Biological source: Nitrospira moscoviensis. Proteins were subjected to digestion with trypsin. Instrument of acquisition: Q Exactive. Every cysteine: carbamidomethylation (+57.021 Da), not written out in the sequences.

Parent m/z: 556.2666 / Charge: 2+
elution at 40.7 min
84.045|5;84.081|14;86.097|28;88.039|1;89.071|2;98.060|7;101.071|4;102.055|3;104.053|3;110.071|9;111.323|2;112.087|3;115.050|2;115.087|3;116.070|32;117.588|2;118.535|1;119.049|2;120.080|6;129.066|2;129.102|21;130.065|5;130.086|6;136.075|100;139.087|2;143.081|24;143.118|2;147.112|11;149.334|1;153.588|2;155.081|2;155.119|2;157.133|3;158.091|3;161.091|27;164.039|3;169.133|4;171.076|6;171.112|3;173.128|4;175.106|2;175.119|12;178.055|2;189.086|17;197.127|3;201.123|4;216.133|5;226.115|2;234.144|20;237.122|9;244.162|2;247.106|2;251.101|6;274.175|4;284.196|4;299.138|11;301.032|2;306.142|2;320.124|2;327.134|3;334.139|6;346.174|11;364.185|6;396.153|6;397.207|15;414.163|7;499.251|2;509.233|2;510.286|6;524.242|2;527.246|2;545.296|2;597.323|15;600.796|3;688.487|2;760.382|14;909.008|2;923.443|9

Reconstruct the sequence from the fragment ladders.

Precursor m/z 556.2666, charge 2+, neutral mass 1110.519 Da.

y ladder, read from the C-terminal end, beginning with water plus a proton (19.018):
y1 147.112: +128.094 = K
y2 234.144: +87.032 = S
y3 397.207: +163.063 = Y
y4 510.286: +113.079 = L/I
y5 597.323: +87.037 = S
y6 760.382: +163.059 = Y
y7 923.443: +163.061 = Y
End of the y ladder to MH+: 188.08 = possibly S + T

That gives (188.08 Da)YYSLYSK; these steps do not settle the rest. I and L are not distinguished.

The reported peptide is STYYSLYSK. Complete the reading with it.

ST accounts for the 188.08 gap (calc. 188.080).
The peptide's calculated mass is 1110.523 Da.

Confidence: near certain
Peak assignments: {"84.08": "K-NH3 immonium", "86.10": "L/I immonium", "129.10": "y1-H2O", "130.09": "y1-NH3", "136.08": "Y immonium", "147.11": "y1", "161.09": "a2", "171.08": "b2-H2O", "173.13": "int. SL-CO", "189.09": "b2", "201.12": "int. SL", "216.13": "y2-H2O", "234.14": "y2", "251.10": "int. YS", "299.14": "int. YY-CO", "327.13": "int. YY", "334.14": "b3-H2O", "346.17": "int. YSL-H2O", "364.19": "int. YSL", "396.15": "int. YYS-H2O", "397.21": "y3", "414.16": "int. YYS", "510.29": "y4", "527.25": "int. YYSL", "597.32": "y5", "760.38": "y6", "923.44": "y7"}